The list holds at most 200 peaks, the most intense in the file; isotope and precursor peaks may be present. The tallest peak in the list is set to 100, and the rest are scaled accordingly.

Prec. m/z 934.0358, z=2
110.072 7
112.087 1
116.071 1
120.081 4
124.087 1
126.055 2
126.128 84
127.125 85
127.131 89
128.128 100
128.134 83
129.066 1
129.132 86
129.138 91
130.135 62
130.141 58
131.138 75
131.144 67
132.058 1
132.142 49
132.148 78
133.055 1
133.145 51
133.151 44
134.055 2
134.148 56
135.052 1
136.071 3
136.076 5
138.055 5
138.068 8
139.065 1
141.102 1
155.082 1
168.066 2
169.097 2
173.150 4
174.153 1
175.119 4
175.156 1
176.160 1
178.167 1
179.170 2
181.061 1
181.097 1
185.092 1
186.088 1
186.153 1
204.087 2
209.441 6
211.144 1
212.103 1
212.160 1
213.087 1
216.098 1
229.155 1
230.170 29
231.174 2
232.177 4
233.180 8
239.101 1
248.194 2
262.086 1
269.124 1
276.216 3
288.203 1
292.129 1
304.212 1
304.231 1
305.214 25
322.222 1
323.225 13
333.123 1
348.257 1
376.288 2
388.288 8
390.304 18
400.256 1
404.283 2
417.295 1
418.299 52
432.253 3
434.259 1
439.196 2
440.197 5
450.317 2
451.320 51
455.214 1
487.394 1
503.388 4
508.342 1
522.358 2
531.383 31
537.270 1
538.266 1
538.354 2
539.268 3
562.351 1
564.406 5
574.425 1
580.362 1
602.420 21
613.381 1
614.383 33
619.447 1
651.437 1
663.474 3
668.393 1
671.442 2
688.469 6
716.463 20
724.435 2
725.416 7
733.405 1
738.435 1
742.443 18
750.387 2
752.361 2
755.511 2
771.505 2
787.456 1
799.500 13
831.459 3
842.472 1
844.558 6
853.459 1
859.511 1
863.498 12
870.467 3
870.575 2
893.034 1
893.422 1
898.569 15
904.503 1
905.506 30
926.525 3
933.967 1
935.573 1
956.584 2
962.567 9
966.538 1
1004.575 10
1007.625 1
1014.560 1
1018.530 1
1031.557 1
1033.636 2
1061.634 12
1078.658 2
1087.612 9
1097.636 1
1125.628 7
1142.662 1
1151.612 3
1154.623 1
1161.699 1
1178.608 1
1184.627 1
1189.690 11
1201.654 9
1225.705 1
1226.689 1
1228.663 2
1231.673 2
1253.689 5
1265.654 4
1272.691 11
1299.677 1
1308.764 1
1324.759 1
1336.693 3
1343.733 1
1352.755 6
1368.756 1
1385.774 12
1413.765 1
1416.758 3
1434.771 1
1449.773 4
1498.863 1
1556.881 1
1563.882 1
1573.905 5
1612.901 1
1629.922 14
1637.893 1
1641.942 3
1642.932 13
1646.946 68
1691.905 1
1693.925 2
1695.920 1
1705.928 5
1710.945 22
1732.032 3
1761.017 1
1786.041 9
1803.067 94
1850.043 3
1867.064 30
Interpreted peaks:
reporter	128.13
reporter	129.14
reporter	127.13
reporter	129.13
reporter	127.13
reporter	126.13
reporter	128.13
reporter	132.15
reporter	131.14
reporter	131.14
reporter	130.14
reporter	130.14
reporter	134.15
b1+	418.30
reporter	133.15
y1+	451.32
reporter	132.14
reporter	133.15
y2+	614.38
b2+	531.38
y4+	905.51
precursor+	1867.06
tag ion	305.21
b3+	602.42
b4+	716.46
a1+	390.30
y3+	742.44
b6-CH4SO+	898.57
b5-CH4SO+	799.50
b7-CH4SO+	1061.63
b5+	863.50
y9-CH4SO+	1385.77
b8-CH4SO+	1189.69
y8-CH4SO+	1272.69
y5+	1004.58
b6+	962.57
y7-CH4SO+	1201.65
y6-CH4SO+	1087.61
y3-NH3+	725.42
b7+	1125.63
a4+	688.47
b9-CH4SO+	1352.76
b8+	1253.69
imm(Y)	136.08
y7+	1265.65
y9+	1449.77
a2+	503.39
y8+	1336.69
b9+	1416.76
y6+	1151.61
y3-H2O+	724.44
internal ANM[+15.9949]	333.12
a3+	574.43
a7+	1097.64
Proposed sequence: [+304.2071]-LLANM[+15.9949]VYQYK[+304.2071]
Confidence in the match: 99%
Modifications: a TMTpro tag on the N-terminus, oxidation on M5 and a TMTpro tag on K10
Monoisotopic mass: 1866.0570 Da
Error: +0.0 ppm
Bonds covered: 9 of 9
Protein match: Proteasome subunit beta (PSMB5, A0A9F2R807)
Protein positions: 139-148
Taxon: Python bivittatus
Stretches of unproven order: none

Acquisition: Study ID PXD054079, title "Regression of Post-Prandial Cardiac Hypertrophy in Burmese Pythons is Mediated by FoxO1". The sample is from Python bivittatus. Sample conditions: material: heart ventricle tissue; mixed: pooled feeding timepoints (TMT multiplex). Protease for the digest: trypsin. The instrument in this experiment was Q Exactive HF-X. The software merged each recognised isotope cluster into one peak at charge 1.